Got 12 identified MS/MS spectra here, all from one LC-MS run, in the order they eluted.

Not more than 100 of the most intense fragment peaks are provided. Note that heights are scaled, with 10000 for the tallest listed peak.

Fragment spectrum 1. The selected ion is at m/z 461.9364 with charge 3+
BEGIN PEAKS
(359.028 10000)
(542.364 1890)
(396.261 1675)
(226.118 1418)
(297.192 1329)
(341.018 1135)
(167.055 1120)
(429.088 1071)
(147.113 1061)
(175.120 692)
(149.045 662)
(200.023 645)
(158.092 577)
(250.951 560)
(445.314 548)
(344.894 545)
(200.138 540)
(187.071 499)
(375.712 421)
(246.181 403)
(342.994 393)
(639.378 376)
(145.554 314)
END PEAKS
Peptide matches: {"NAKGEVDKPAKVK": 0.90}
PTMs: none; Chemical formula: C60H106N18O19; Bonds covered: 4 of 12; Observed mass: 1382.787 Da
Fragment annotation: y5 (542.364), y1 (147.113), a2 (158.092), y4 (445.314), y2 (246.181)

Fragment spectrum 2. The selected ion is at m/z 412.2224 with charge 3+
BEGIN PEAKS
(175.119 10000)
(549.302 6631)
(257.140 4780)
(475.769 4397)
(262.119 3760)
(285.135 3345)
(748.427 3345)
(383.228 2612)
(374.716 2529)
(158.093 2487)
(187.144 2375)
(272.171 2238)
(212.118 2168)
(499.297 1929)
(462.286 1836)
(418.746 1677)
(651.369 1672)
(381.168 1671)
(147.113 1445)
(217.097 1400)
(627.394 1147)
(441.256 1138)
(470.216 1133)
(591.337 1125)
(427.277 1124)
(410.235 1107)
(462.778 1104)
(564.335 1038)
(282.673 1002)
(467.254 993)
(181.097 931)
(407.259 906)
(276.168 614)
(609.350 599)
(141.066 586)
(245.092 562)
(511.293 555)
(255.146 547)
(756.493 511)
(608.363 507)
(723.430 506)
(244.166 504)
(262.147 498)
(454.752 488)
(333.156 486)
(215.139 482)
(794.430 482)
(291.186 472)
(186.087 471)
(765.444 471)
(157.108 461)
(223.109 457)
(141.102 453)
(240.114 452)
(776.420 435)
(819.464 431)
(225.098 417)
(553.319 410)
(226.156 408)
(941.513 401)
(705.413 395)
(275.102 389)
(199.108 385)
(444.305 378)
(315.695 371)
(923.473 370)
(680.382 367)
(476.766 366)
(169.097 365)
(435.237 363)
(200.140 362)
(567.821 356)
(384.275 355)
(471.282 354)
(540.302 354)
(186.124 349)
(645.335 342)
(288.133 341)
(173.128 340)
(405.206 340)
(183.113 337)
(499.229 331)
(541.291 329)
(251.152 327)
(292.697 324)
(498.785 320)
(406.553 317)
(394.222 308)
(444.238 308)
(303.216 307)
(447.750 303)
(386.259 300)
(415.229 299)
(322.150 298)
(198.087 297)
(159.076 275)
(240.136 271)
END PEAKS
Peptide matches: {"HFNAPSHIRR": 0.99}
PTMs: none; Chemical formula: C54H83N21O13; Bonds covered: 7 of 9; Observed mass: 1233.645 Da
Fragment annotation: y1 (175.119), y9²⁺ (549.302), a2 (257.140), y8²⁺ (475.769), int(FN) (262.119), b2 (285.135), y6-NH3 (748.427), y6²⁺ (383.228), y6-NH3²⁺ (374.716), y1-NH3 (158.093), y7²⁺ (418.746), y5-NH3 (651.369), b3-H2O (381.168), b4 (470.216), int(PSHIR) (591.337), y3-NH3 (427.277), y7-NH3²⁺ (410.235), y4-NH3 (564.335), y4-NH3²⁺ (282.673), y8-NH3²⁺ (467.254), int(FNA) (333.156), y4²⁺ (291.186), int(NA) (186.087), y6 (765.444), y1-H2O (157.108), int(AP-CO) (141.102), y7-NH3 (819.464), int(SH) (225.098), y3 (444.305), int(AP) (169.097), int(PSHI) (435.237), y9-H2O²⁺ (540.302), int(HI) (251.152), int(PSH) (322.150)

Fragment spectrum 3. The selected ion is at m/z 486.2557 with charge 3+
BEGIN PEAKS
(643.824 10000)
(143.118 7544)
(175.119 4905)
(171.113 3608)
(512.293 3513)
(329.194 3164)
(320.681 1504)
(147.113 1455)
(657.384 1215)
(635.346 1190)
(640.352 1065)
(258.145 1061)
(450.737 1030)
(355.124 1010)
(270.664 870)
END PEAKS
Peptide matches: {"AVSGLEQDQPTRR": 0.90}
PTMs: none; Chemical formula: C59H101N21O22; Bonds covered: 5 of 12; Observed mass: 1455.745 Da
Fragment annotation: y11²⁺ (643.824), a2 (143.118), y1 (175.119), b2 (171.113), y4-NH3 (512.293), y5²⁺ (329.194), y5-NH3²⁺ (320.681), y5 (657.384), y5-NH3 (640.352), b3 (258.145), y7²⁺ (450.737)

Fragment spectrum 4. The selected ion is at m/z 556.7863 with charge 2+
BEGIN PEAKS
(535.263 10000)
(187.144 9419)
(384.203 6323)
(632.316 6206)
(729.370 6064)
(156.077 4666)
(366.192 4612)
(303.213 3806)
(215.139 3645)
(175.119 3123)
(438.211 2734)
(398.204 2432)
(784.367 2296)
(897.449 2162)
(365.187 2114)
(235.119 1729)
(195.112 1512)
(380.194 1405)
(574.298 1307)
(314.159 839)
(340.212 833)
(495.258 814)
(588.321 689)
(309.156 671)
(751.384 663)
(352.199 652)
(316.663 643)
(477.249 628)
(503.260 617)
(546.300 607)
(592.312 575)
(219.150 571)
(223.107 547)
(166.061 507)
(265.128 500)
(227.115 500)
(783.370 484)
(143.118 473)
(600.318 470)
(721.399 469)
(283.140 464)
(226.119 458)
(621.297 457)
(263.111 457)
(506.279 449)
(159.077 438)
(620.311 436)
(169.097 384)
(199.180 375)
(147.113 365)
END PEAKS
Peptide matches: {"FVHPPPPNAH": 0.99}
PTMs: none; Chemical formula: C53H73N15O12; Bonds covered: 6 of 9; Observed mass: 1111.558 Da
Fragment annotation: y5 (535.263), b3 (384.203), y6 (632.316), y7 (729.370), y1 (156.077), b3-H2O (366.192), y4 (438.211), y7²⁺ (365.187), int(HP) (235.119), int(PP) (195.112), int(PPNA) (380.194), int(PPPPNA) (574.298), int(PPN) (309.156), y6²⁺ (316.663), int(PPPNA) (477.249), int(PPPPN) (503.260), a2 (219.150), y2 (227.115), int(PNA) (283.140)

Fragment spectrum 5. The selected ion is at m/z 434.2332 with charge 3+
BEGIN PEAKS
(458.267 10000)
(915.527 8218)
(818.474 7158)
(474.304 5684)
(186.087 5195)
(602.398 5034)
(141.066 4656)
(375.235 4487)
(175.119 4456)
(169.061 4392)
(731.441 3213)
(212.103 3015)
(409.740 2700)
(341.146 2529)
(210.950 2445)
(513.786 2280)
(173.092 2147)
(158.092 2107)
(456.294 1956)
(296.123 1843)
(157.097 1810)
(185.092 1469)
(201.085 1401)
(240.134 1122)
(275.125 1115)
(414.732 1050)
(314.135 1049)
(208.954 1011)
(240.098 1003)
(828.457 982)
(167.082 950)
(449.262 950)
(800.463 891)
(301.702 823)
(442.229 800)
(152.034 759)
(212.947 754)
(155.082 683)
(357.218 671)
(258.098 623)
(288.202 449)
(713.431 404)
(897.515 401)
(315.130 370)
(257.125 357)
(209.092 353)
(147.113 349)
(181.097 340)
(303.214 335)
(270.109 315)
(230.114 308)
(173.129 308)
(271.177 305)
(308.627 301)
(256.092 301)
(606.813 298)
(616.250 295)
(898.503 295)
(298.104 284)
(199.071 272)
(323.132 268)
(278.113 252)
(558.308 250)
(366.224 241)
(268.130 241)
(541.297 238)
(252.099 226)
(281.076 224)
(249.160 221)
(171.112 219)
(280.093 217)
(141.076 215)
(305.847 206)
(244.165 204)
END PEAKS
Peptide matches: {"ANAEPSEKVSLR": 0.99}
PTMs: none; Chemical formula: C54H93N17O20; Bonds covered: 10 of 11; Observed mass: 1299.678 Da
Fragment annotation: y8²⁺ (458.267), y8 (915.527), y7 (818.474), y4 (474.304), b2 (186.087), y5 (602.398), y3 (375.235), y1 (175.119), b2-NH3 (169.061), y6 (731.441), y7²⁺ (409.740), y9-H2O²⁺ (513.786), int(AE-CO) (173.092), a2 (158.092), y4-H2O (456.294), int(EPS-H2O) (296.123), int(PS-CO) (157.097), int(PS) (185.092), int(AE) (201.085), int(EPS) (314.135), b3-NH3 (240.098), int(PS-H2O) (167.082), y8-H2O²⁺ (449.262), y7-H2O (800.463), y5²⁺ (301.702), int(PSEK) (442.229), y2 (288.202), y6-H2O (713.431), y8-H2O (897.515), int(NAE) (315.130), b3 (257.125), y2-NH3 (271.177), y11-NH3²⁺ (606.813), y8-NH3 (898.503), y10²⁺ (558.308), y6²⁺ (366.224), int(PSEKV) (541.297)

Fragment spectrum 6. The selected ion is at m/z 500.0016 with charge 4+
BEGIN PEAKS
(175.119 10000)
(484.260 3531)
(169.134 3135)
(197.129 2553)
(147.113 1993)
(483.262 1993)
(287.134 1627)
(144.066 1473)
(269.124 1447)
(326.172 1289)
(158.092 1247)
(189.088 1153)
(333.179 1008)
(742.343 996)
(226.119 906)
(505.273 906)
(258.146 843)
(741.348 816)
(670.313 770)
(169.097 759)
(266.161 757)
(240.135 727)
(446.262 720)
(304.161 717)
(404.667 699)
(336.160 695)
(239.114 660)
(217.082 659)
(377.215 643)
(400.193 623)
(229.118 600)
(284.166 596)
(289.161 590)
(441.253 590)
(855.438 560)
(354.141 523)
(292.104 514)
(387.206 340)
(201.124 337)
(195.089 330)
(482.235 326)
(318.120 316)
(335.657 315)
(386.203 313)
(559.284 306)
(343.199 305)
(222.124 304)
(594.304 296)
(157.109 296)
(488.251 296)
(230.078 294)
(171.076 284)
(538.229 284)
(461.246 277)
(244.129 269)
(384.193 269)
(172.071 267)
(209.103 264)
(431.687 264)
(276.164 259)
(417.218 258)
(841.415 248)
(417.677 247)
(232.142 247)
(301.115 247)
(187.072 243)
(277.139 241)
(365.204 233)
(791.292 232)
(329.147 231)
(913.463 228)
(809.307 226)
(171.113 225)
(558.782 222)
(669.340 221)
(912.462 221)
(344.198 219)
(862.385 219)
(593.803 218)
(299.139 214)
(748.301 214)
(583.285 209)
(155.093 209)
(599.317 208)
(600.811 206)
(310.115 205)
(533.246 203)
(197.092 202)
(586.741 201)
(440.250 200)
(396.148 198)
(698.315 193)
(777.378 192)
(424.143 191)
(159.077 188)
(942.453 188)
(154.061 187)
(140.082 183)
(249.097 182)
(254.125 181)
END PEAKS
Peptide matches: {"DTHKSEIAHRFNDLGEK": 0.90}
PTMs: none; Chemical formula: C85H133N27O29; Bonds covered: 8 of 16; Observed mass: 1995.977 Da
Fragment annotation: y1 (147.113), a2 (189.088), y3 (333.179), y2-H2O (258.146), a6 (670.313), y4 (446.262), b2 (217.082), b3 (354.141), b4 (482.235), y15³⁺ (594.304), y10²⁺ (593.803), b6 (698.315)

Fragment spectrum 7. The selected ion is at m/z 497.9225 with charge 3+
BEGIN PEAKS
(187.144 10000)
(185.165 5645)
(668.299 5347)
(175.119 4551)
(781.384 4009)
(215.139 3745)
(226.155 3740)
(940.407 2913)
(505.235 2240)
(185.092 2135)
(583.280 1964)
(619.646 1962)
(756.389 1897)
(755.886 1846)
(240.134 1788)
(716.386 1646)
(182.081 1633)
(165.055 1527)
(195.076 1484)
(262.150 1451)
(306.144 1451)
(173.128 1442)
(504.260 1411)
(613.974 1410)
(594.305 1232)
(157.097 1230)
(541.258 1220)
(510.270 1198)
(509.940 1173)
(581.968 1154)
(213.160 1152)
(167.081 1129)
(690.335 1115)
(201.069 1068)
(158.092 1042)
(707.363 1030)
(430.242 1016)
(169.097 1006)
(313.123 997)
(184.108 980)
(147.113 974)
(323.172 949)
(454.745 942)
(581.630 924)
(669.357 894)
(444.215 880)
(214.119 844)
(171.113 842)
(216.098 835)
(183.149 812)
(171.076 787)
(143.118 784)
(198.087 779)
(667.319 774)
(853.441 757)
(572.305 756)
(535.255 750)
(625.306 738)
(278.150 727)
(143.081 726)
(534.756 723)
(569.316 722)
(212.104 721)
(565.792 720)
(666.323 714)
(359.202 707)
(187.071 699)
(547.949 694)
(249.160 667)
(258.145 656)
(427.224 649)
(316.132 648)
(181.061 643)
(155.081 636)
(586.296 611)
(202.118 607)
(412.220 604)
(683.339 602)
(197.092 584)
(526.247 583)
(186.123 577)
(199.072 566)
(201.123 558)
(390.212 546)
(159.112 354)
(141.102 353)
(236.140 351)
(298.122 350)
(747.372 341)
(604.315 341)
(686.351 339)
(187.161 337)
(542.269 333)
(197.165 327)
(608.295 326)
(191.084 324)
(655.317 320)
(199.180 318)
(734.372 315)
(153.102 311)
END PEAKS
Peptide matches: {"IVNPKGEEKPSMY": 0.90}
PTMs: none; Chemical formula: C66H106N16O21S; Bonds covered: 7 of 12; Observed mass: 1490.746 Da
Fragment annotation: a2 (185.165), y8 (940.407), y10²⁺ (583.280), y1 (182.081), b2 (213.160), y2 (313.123), y9²⁺ isotope (535.255), y5 (625.306), y9²⁺ (534.756), y9-NH3²⁺ (526.247)

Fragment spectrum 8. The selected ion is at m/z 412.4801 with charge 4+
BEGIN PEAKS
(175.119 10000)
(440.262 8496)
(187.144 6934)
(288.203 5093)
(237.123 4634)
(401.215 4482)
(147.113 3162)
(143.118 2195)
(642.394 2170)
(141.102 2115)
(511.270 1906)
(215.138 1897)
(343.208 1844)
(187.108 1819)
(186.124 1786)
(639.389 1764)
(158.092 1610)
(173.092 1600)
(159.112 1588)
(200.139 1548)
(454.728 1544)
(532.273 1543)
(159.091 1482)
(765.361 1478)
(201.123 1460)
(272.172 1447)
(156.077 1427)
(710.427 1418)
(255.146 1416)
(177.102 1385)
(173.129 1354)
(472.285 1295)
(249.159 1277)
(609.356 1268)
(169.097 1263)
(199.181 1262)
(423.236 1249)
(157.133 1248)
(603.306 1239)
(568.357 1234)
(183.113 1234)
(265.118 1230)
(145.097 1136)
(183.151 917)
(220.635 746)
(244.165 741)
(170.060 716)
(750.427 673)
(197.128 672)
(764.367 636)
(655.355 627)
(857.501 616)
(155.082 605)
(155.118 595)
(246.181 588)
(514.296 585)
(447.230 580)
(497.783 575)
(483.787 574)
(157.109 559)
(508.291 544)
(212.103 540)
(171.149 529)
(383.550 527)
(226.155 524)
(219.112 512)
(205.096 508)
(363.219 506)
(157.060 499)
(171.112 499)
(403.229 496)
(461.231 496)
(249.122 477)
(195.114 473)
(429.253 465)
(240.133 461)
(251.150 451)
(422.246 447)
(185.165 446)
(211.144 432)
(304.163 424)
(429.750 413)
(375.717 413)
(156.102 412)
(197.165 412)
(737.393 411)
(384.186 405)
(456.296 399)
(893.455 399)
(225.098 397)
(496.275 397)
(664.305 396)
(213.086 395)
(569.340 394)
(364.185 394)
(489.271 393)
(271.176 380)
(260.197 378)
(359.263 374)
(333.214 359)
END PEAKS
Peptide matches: {"ATGKGFVEFAAKPPAR": 0.98}
PTMs: none; Chemical formula: C76H119N21O20; Bonds covered: 8 of 15; Observed mass: 1645.891 Da
Fragment annotation: y1 (175.119), y4 (440.262), y3 (343.208), y6 (639.389), y1-NH3 (158.092), b2 (173.092), y7 (710.427), y4-NH3 (423.236), y5 (568.357), a2 (145.097), y4²⁺ (220.635), y8 (857.501), b2-H2O (155.082), y1-H2O (157.109), b3-H2O (212.103), y8²⁺ (429.253), int(GFV) (304.163), int(AAK) (271.176)

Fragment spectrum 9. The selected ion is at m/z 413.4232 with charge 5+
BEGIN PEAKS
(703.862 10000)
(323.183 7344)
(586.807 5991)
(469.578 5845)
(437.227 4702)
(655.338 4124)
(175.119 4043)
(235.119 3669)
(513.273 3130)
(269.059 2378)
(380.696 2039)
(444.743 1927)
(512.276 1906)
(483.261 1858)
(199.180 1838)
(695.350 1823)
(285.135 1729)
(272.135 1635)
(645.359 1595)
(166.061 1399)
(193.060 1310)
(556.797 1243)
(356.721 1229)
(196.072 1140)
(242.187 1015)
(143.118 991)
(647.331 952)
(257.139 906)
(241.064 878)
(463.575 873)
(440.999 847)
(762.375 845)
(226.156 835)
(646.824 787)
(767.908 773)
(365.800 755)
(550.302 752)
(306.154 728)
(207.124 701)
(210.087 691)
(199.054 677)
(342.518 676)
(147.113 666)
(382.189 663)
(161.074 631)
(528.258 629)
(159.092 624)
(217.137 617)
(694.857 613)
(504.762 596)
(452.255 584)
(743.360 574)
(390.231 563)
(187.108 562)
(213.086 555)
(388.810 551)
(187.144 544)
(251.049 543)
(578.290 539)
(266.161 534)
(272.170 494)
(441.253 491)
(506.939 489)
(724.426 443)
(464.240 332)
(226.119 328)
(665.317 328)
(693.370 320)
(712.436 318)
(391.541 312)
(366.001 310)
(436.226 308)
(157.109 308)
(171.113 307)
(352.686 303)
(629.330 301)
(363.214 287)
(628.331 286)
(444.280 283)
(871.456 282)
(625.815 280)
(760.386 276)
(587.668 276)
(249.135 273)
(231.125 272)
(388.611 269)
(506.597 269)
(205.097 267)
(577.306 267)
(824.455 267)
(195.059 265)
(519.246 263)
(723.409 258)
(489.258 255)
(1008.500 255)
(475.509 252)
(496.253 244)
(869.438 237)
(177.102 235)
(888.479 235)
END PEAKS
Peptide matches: {"NGMILKPHFHKDWQRR": 0.99}
PTMs: none; Chemical formula: C93H143N31O21S; Bonds covered: 12 of 15; Observed mass: 2062.080 Da
Fragment annotation: y10²⁺ (703.862), y4²⁺ (323.183), y8²⁺ (586.807), y10³⁺ (469.578), y9³⁺ (437.227), y9²⁺ (655.338), y1 (175.119), int(PH) (235.119), y7²⁺ (513.273), y5²⁺ (380.696), y6²⁺ (444.743), y11³⁺ (512.276), y10-NH3²⁺ (695.350), int(HF) (285.135), y4 (645.359), int(LK) (242.187), y9-NH3²⁺ isotope (647.331), int(HF-CO) (257.139), int(KP) (226.156), y9-NH3²⁺ (646.824), y11²⁺ (767.908), int(PH-CO) (207.124), y7³⁺ (342.518), int(PHF) (382.189), int(FHKD) (528.258), imm(W) (159.092), y10-H2O²⁺ (694.857), y7-NH3²⁺ (504.762), y5-NH3 (743.360), b14³⁺ (578.290), int(HK) (266.161), y8³⁺ (391.541), y6-NH3²⁺ (436.226), y1-H2O (157.109), int(KPH) (363.214), y4-NH3 (628.331), y6-NH3 (871.456), y5 (760.386), y13³⁺ (587.668), y12²⁺ (824.455), int(PHFH) (519.246), y6 (888.479)

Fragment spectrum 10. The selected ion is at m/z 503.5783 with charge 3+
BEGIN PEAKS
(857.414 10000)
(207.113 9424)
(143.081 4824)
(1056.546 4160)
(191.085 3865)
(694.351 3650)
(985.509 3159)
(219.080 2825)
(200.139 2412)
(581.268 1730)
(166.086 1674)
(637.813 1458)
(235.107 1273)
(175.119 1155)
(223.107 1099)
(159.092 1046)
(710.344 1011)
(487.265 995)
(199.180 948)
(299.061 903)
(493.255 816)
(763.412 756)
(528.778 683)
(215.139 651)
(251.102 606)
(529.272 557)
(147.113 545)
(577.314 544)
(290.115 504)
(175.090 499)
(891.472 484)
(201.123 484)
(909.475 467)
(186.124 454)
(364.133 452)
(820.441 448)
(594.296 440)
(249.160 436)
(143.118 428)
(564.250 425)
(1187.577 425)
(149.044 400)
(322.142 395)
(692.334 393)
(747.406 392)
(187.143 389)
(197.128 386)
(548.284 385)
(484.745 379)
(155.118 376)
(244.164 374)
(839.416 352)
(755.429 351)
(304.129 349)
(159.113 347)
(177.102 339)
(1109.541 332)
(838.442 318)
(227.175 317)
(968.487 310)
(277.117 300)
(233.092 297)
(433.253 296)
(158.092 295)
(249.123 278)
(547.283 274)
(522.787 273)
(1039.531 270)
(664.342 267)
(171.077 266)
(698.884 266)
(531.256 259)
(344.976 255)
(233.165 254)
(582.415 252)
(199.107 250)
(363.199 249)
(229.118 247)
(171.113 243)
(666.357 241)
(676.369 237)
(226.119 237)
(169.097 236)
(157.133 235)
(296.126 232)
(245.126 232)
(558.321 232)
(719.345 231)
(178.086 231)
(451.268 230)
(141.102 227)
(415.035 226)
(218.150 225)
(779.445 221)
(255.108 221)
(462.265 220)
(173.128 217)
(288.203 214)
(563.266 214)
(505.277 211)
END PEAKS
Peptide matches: {"AYSMAKYLRDSGF": 0.99}
PTMs: none; Chemical formula: C68H101N17O20S; Bonds covered: 10 of 12; Observed mass: 1507.713 Da
Fragment annotation: y7 (857.414), a2 (207.113), y9 (1056.546), int(SM-CO) (191.085), y6 (694.351), y8 (985.509), int(SM) (219.080), int(AK) (200.139), y5 (581.268), y1 (166.086), y11²⁺ (637.813), b2 (235.107), y2 (223.107), y12-H2O²⁺ (710.344), y8²⁺ (493.255), y9²⁺ (528.778), int(YS) (251.102), int(SMA) (290.115), y10²⁺ (594.296), y10 (1187.577), b3 (322.142), int(YLRD) (548.284), y8-NH3²⁺ (484.745), b3-H2O (304.129), y8-NH3 (968.487), int(YS-H2O) (233.092), int(YLR) (433.253), y12²⁺ (719.345)

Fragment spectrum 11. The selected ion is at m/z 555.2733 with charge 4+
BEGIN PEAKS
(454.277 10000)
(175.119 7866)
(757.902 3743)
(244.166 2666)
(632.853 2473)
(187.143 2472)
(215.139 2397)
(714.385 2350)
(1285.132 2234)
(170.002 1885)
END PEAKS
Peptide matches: {"ESFNPESYELDKSFRLTR": 0.90}
PTMs: none; Chemical formula: C98H148N26O33; Bonds covered: 5 of 17; Observed mass: 2217.064 Da
Fragment annotation: y7²⁺ (454.277), y1 (175.119), y12²⁺ (757.902), y10²⁺ (632.853), int(LT-CO) (187.143), int(LT) (215.139), y11²⁺ (714.385)

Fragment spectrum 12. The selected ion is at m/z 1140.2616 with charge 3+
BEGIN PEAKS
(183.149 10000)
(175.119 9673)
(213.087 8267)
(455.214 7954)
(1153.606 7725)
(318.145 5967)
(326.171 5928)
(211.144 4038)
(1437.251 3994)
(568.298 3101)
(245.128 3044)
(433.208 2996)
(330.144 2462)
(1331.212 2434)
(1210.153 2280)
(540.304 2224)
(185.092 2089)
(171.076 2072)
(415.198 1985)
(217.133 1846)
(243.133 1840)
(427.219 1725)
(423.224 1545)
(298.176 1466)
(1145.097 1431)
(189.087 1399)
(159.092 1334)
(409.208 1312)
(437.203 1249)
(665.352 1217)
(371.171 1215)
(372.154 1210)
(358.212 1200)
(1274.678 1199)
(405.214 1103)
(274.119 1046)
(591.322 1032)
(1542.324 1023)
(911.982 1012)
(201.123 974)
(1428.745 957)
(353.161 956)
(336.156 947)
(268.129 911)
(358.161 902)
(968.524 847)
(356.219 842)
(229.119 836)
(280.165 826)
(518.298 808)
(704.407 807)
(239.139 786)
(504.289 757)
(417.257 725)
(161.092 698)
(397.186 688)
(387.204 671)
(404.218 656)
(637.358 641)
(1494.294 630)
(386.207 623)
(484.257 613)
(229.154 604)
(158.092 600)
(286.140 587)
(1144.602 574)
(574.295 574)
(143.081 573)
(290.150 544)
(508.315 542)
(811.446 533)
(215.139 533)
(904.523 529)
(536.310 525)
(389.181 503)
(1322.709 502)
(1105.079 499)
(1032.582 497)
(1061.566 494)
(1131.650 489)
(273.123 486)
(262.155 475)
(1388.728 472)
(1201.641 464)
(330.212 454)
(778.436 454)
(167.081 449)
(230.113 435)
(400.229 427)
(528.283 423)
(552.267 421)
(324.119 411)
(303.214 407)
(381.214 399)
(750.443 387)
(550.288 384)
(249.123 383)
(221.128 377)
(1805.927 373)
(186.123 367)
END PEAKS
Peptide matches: {"STFPLPDLELPSWLSNGNYRVQSILSSGGKR": 0.99}
PTMs: none; Chemical formula: C153H240N42O47; Bonds covered: 23 of 30; Observed mass: 3417.763 Da
Fragment annotation: int(PL-CO) (183.149), y1 (175.119), int(PD) (213.087), int(PDLE) (455.214), y21²⁺ (1153.606), b3-H2O (318.145), int(LPD) (326.171), int(PL) (211.144), y26²⁺ (1437.251), int(PDLEL) (568.298), int(FP) (245.128), b4 (433.208), y24²⁺ (1331.212), y22²⁺ (1210.153), int(PS) (185.092), b2-H2O (171.076), b4-H2O (415.198), int(FP-CO) (217.133), int(LE) (243.133), int(ELPS) (427.219), int(PLPD) (423.224), int(LPS) (298.176), y21-NH3²⁺ (1145.097), b2 (189.087), imm(W) (159.092), int(PLPDLE) (665.352), int(PSW) (371.171), int(FPL) (358.212), y23²⁺ (1274.678), a4 (405.214), int(SW) (274.119), y6 (591.322), y28²⁺ (1542.324), y17²⁺ (911.982), int(LS) (201.123), y26-NH3²⁺ (1428.745), int(PSW-H2O) (353.161), b3 (336.156), int(DLE) (358.161), y18²⁺ (968.524), int(LEL) (356.219), int(DL) (229.119), int(LPS-H2O) (280.165), y7 (704.407), y5 (504.289), y4 (417.257), a2 (161.092), int(SWL) (387.204), int(LPSW) (484.257), y1-NH3 (158.092), y21-H2O²⁺ (1144.602), y6-NH3 (574.295), y15²⁺ (811.446), int(LE-CO) (215.139), y9 (904.523), int(PLPDL) (536.310), y24-NH3²⁺ (1322.709), y20²⁺ (1105.079), y10 (1032.582), y19²⁺ (1061.566), y11 (1131.650), y25²⁺ (1388.728), y22-NH3²⁺ (1201.641), int(PS-H2O) (167.081), y4-NH3 (400.229), b5-H2O (528.283), y2 (303.214), int(TF) (249.123), int(TF-CO) (221.128), y17-NH3 (1805.927), int(GK) (186.123)

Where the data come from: Sample from Equus caballus. The peptides come from proteins digested with trypsin. Ion dissociation was performed by HCD.